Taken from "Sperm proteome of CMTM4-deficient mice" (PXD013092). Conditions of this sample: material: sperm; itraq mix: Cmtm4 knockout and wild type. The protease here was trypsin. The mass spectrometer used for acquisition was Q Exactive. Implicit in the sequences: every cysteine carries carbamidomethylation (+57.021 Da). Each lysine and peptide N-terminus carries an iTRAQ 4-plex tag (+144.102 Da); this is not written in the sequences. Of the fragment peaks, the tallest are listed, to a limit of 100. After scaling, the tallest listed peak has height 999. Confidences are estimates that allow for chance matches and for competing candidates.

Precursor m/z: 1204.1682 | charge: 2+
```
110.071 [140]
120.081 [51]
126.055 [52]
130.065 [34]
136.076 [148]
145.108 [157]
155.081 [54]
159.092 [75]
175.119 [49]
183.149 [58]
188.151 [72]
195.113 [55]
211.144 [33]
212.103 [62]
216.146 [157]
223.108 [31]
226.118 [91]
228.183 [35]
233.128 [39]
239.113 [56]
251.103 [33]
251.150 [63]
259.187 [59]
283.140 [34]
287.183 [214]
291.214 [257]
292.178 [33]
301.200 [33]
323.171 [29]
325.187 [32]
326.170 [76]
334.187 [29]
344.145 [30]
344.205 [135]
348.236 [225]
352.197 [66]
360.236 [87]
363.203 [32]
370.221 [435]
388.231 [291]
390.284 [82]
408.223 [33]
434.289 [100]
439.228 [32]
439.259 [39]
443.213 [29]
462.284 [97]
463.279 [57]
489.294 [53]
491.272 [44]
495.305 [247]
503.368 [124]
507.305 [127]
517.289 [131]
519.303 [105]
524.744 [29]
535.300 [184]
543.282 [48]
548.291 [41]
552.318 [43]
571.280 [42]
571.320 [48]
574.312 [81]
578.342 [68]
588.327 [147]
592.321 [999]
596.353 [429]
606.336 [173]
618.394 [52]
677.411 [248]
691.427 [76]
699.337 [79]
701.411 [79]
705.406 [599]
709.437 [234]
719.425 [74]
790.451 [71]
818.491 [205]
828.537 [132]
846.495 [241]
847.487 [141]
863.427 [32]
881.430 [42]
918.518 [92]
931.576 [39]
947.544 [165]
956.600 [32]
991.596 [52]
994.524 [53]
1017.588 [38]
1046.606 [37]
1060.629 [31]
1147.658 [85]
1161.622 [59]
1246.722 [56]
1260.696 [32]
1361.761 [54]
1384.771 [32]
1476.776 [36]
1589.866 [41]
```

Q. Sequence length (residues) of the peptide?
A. 20 amino acid residues.

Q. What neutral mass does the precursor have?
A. Evaluating 2 × (m/z − 1.00728) gives 2406.322 Da.

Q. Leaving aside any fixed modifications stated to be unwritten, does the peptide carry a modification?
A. None to report.

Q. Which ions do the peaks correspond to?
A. 291.21 = y1, 348.24 = y2, 495.31 = y3, 596.35 = y4, 709.44 = y5, 846.50 = y6, 947.54 = y7, 1060.63 = y8, 1147.66 = y9, 1246.72 = y10, 1361.76 = y11, 1476.78 = y12, 1589.87 = y13, 216.15 = b1, 287.18 = b2, 388.23 = b3, 535.30 = b4, 592.32 = b5, 705.41 = b6, 818.49 = b7, 931.58 = b8, 1046.61 = b9, 1161.62 = b10, 1260.70 = b11, 578.34 = y4-H2O, 691.43 = y5-H2O, 370.22 = b3-H2O, 517.29 = b4-H2O, 574.31 = b5-H2O, 188.15 = a1, 259.19 = a2, 360.24 = a3, 507.31 = a4, 677.41 = a6, 239.11 = internal-TH, 251.15 = internal-HL, 334.19 = internal-LTH-H2O, 344.15 = internal-LDD, 352.20 = internal-LTH, 439.23 = internal-SLTH, 443.21 = internal-LDDV, 110.07 = imm(H), 120.08 = imm(F), 145.11 = whole tag

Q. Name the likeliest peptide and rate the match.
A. AATFGLILDDVSLTHLTFGK (prob. 90%)